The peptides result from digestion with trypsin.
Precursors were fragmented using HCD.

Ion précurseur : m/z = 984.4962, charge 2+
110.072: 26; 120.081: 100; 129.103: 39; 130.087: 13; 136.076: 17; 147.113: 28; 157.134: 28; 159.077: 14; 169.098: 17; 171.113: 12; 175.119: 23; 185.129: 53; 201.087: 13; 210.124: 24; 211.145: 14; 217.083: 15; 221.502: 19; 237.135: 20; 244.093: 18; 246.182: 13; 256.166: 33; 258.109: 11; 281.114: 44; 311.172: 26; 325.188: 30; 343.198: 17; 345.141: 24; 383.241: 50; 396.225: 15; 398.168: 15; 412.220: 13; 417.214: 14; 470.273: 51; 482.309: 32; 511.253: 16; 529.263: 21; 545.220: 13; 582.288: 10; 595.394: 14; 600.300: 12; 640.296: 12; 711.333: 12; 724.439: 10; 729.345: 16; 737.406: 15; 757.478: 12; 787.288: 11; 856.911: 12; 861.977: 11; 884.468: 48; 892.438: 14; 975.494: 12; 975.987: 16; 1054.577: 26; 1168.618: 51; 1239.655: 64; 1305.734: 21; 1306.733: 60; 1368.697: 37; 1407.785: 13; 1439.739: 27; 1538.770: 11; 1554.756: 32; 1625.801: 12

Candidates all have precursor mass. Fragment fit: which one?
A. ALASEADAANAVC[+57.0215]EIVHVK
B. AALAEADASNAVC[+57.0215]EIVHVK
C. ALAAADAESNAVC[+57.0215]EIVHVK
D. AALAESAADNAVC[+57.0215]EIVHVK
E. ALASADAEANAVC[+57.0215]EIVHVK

Answer E: ALASADAEANAVC[+57.0215]EIVHVK. b and y ions matched: 17 for A, 11 for B, 13 for C, 11 for D and 22 for E.

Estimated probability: 99%
Interpreted peaks: imm. H = 110.072, y1-H2O = 129.103, y1-NH3 = 130.087, y1 = 147.113, a2 = 157.134, int. AS = 159.077, int. AV = 171.113, b2 = 185.129, int. AE = 201.087, int. VH = 237.135, y2 = 246.182, b3 = 256.166, int. ADA = 258.109, b4-H2O = 325.188, b4 = 343.198, int. ASAD = 345.141, y3 = 383.241, b5-H2O = 396.225, y4 = 482.309, b6-H2O = 511.253, b6 = 529.263, b7-H2O = 582.288, y5 = 595.394, b7 = 600.300, b8-H2O = 711.333, y6 = 724.439, b8 = 729.345, y16++ = 856.911, y7 = 884.468, y17++ = 892.438, precursor-H2O++ = 975.494, precursor-NH3++ = 975.987, y9 = 1054.577, y10 = 1168.618, y11 = 1239.655, y12 = 1368.697, y13 = 1439.739, y14 = 1554.756, y15 = 1625.801